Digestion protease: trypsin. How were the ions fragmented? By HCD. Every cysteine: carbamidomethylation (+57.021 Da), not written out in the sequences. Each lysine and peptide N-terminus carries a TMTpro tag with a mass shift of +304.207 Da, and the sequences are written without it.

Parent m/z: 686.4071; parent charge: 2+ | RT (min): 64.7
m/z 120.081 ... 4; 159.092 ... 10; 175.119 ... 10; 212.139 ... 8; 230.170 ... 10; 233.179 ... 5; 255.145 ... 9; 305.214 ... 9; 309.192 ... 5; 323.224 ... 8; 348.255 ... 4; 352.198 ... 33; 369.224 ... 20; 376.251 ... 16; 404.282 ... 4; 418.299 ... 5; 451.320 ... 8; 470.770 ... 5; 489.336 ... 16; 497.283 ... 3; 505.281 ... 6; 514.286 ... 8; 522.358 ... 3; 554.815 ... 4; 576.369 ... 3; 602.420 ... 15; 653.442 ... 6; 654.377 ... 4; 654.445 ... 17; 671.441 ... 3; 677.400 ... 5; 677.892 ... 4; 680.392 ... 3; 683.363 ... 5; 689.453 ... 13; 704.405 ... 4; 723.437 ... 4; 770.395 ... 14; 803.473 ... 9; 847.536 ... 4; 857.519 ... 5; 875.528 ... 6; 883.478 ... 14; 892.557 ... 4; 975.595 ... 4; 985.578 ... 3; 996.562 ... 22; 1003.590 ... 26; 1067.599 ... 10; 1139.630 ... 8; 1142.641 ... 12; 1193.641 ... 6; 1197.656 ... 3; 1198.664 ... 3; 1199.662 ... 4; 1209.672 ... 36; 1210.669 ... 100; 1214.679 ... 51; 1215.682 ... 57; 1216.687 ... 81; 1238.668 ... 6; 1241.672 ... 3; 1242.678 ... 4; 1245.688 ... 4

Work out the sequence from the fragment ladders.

Charge 2+ and m/z 686.4071 put the neutral mass of the precursor at 1370.800 Da.

Start at 19.018 (water plus a proton) and follow the y series from the C-terminus:
y1 175.119: +156.101 = R
y3 369.224: +194.105 = maybe P + P
y4 497.283: +128.059 = Q
y5 683.363: +186.080 = W
y6 770.395: +87.032 = S
y7 883.478: +113.083 = L/I
y8 996.562: +113.084 = L/I
Remaining mass between the last y ion and MH+: 375.24 = A with the terminal +304.21

The b ladder begins at 1.007 (a proton) and is read from the N-terminus:
b1 376.251: +375.244 = A with the terminal +304.21
b2 489.336: +113.085 = L/I
b3 602.420: +113.084 = L/I
b4 689.453: +87.033 = S
b5 875.528: +186.075 = W
b6 1003.590: +128.062 = Q
Gap from the last b ion to MH+ - H2O: 350.21 = residues left unassigned

Together the steps give ALLSWQ[194.105]R, with each open stretch written as its mass. Read L as L or I.

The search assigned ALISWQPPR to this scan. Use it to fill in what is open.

194.105: PP, 194.106 by calculation
Whole peptide: calculated 1370.800 Da, measured 1370.800.

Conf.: near certain, 99%
Peak identities: 352.20 is y3-17; 1003.59 is b6; 996.56 is y8; 369.22 is y3; 376.25 is b1; 489.34 is b2; 602.42 is b3; 770.40 is y6; 883.48 is y7; 689.45 is b4; 159.09 is immonium W; 175.12 is y1; 255.15 is y2-17; 305.21 is intact tag; 875.53 is b5; 857.52 is b5-18; 677.40 is precursor-18^2; 683.36 is y5; 847.54 is a5; 975.60 is a6; 348.26 is a1; 677.89 is precursor-17^2; 671.44 is b4-18; 985.58 is b6-18; 497.28 is y4